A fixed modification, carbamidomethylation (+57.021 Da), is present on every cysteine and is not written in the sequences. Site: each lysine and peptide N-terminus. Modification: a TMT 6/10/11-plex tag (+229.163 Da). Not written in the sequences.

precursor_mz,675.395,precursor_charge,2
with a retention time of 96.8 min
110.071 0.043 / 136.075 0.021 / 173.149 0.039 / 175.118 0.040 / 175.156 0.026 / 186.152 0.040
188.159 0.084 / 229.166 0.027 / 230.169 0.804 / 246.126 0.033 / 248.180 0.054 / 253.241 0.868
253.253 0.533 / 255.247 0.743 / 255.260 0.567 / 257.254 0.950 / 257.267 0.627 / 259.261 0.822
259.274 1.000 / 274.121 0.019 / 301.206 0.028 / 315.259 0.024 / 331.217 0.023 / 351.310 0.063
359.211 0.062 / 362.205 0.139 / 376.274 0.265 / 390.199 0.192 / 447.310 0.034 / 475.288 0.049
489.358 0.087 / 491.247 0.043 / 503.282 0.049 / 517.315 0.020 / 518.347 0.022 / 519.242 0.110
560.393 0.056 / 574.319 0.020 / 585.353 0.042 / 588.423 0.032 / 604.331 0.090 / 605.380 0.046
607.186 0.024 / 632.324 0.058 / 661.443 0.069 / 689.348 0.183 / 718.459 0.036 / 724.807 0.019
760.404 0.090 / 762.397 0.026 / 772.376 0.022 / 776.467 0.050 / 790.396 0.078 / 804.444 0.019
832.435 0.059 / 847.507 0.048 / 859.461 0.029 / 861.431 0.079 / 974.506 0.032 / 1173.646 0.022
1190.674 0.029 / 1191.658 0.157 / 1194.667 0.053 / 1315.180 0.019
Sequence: CIADTAIK
P(correct): 90%
PTMs: only the fixed ones | Molecular formula: C53[13C]8H106N12[15N]2O17S | Intensity explained: 22% | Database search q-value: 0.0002 | Precursor neutral mass: 1348.775 Da | Stretches of unproven order: none
Peak assignments:
110.071 0.043 [?] / 136.075 0.021 [?] / 173.149 0.039 [?] / 175.118 0.040 [?] / 175.156 0.026 [?] / 186.152 0.040 [?]
188.159 0.084 [?] / 229.166 0.027 [?] / 230.169 0.804 [whole tag] / 246.126 0.033 [?] / 248.180 0.054 [?] / 253.241 0.868 [?]
253.253 0.533 [?] / 255.247 0.743 [?] / 255.260 0.567 [?] / 257.254 0.950 [?] / 257.267 0.627 [?] / 259.261 0.822 [?]
259.274 1.000 [?] / 274.121 0.019 [?] / 301.206 0.028 [?] / 315.259 0.024 [?] / 331.217 0.023 [?] / 351.310 0.063 [?]
359.211 0.062 [?] / 362.205 0.139 [a(1)] / 376.274 0.265 [y(1)] / 390.199 0.192 [b(1)] / 447.310 0.034 [?] / 475.288 0.049 [a(2)]
489.358 0.087 [y(2)] / 491.247 0.043 [?] / 503.282 0.049 [b(2)] / 517.315 0.020 [?] / 518.347 0.022 [?] / 519.242 0.110 [?]
560.393 0.056 [y(3)] / 574.319 0.020 [b(3)] / 585.353 0.042 [?] / 588.423 0.032 [?] / 604.331 0.090 [?] / 605.380 0.046 [?]
607.186 0.024 [?] / 632.324 0.058 [?] / 661.443 0.069 [y(4)] / 689.348 0.183 [b(4)] / 718.459 0.036 [?] / 724.807 0.019 [?]
760.404 0.090 [?] / 762.397 0.026 [a(5)] / 772.376 0.022 [b(5)-H2O] / 776.467 0.050 [y(5)] / 790.396 0.078 [b(5)] / 804.444 0.019 [?]
832.435 0.059 [?] / 847.507 0.048 [y(6)] / 859.461 0.029 [?] / 861.431 0.079 [b(6)] / 974.506 0.032 [b(7)] / 1173.646 0.022 [?]
1190.674 0.029 [?] / 1191.658 0.157 [?] / 1194.667 0.053 [?] / 1315.180 0.019 [?]

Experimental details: Species: Mytilus galloprovincialis. The sample: material: oocytes; multiplexed conditions: seawater control, DMSO 1.5 M, ethylene glycol 1.5 M, each cryoprotectant with flash freezing or monitored slow freezing; fraction: 5. Digestion of the proteins employed trypsin. Measured on LTQ Orbitrap Elite.